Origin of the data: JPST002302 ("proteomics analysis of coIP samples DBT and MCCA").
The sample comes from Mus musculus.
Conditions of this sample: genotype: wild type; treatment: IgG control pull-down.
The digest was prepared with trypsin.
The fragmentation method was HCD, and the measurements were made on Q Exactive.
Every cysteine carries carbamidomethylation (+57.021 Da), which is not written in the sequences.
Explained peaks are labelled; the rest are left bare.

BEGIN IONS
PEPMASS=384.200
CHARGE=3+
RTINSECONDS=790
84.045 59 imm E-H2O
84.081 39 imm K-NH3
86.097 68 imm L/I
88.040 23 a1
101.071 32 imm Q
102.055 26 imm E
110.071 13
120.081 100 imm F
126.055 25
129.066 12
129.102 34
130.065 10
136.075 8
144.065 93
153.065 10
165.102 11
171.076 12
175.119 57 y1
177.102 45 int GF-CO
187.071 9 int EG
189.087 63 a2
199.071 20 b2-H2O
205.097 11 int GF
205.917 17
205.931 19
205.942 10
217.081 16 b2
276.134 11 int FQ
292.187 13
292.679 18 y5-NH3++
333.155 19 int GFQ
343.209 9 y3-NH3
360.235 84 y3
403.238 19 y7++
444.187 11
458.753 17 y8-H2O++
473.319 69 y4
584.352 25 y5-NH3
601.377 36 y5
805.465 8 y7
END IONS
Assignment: DTEGFQIGKR
Chance of being right: 0.99
Modified residues: none; Molecular formula: C49H79N15O17; Calculated monoisotopic mass: 1149.5778 Da; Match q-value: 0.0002; Protein match: Short/branched chain specific acyl-CoA dehydrogenase, mitochondrial (Acadsb, Q9DBL1); Protein's organism: Mus musculus; Observed mass: 1149.578 Da; Order not fixed by the main ion series: D1-T2, G4-F5, G8-K9